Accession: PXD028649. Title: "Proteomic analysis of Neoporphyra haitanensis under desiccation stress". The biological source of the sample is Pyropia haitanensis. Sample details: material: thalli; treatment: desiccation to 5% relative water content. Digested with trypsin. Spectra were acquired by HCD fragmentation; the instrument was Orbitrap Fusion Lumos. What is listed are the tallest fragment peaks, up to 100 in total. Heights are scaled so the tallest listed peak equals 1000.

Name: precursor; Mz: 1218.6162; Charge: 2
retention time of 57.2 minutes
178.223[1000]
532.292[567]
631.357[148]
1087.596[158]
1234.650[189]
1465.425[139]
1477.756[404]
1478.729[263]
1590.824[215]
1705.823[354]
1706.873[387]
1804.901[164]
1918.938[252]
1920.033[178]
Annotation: y4 at 532.292; y5 at 631.357; y9 at 1087.596; y10 at 1234.650; y12 at 1477.756; y13 at 1590.824; y14 at 1705.823; y15 at 1804.901; y16 at 1918.938
Match: FEGALNVDINEFQTNLVPYPR [0.90]
Modified residues: none; Molecular formula: C111H166N28O34; Calculated mass: 2435.2121 Da; Precursor error: +2.3 ppm; Share of listed intensity explained: 55%; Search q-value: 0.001; Protein: Uncharacterized protein (I4F81_006455, A0ACC3C158); Residues: 250-270; Observed mass: 2435.218 Da; Residues the ladder does not order: F1-L5, N10-E11, Q13-L16, P18-R21